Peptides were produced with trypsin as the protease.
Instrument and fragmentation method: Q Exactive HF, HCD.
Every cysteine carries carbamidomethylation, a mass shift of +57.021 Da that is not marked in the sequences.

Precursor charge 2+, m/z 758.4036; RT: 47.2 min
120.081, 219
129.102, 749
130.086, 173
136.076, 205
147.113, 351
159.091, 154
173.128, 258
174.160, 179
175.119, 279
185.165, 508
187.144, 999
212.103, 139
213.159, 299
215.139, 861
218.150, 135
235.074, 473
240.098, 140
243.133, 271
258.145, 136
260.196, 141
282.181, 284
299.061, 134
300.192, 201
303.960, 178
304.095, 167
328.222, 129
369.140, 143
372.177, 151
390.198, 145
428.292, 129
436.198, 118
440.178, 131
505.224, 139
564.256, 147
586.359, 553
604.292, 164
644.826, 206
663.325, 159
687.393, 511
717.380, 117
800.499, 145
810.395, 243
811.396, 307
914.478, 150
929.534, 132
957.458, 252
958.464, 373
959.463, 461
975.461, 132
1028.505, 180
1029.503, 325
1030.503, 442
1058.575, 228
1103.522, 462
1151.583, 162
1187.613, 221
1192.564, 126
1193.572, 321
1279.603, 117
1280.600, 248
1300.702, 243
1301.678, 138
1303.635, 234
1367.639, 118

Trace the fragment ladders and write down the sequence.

From precursor m/z 758.4036 and charge 2+, the neutral mass comes to 1514.793 Da.

Start at 19.018 (water plus a proton) and follow the y series from the C-terminus:
y1 147.113: +128.095 = K
y2 218.150: +71.037 = A
y4 390.198: +172.048 = possibly D + G
y5 505.224: +115.026 = D
y6 604.292: +99.068 = V
y7 717.380: +113.088 = L/I
y9 975.461: +258.081 = possibly E + E
y? 1103.522: +128.061 = possibly Q, or A + G
y? 1303.635: +200.113 = possibly L/I + S, or T + V
The whole peptide (MH+) lies 212.16 above the last y ion, matching possibly L/I + V

Starting from a proton (1.007), the b series reads from the N-terminus:
b2 213.159: +212.152 = possibly L/I + V
b3 300.192: +87.033 = S

Between the cleavages of b 300.192 and y 1103.522, by the precursor mass: 113.09 = L/I

Together the steps give [212.152]SL[128.061][258.081]LVD[172.048]AK, with each open stretch written as its mass. Read L as L or I.

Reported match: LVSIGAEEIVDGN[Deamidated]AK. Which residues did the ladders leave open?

LV weighs 212.152, for the gap of 212.152.
GA weighs 128.059, for the gap of 128.061.
EE weighs 258.085, for the gap of 258.081.
GN[Deamidated] weighs 172.048, for the gap of 172.048.
Total: 1514.783 Da calculated, 1514.793 Da from the precursor.

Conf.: very likely, 95%
Annotated peaks:
- y1-H2O, 129.102
- y1-NH3, 130.086
- y1, 147.113
- a2, 185.165
- b2, 213.159
- y2, 218.150
- int. SIG, 258.145
- b3-H2O, 282.181
- b3, 300.192
- int. EEI, 372.177
- y4, 390.198
- y5, 505.224
- y6, 604.292
- y7, 717.380
- y9-H2O, 957.458
- y9, 975.461
- y11, 1103.522
- y13, 1303.635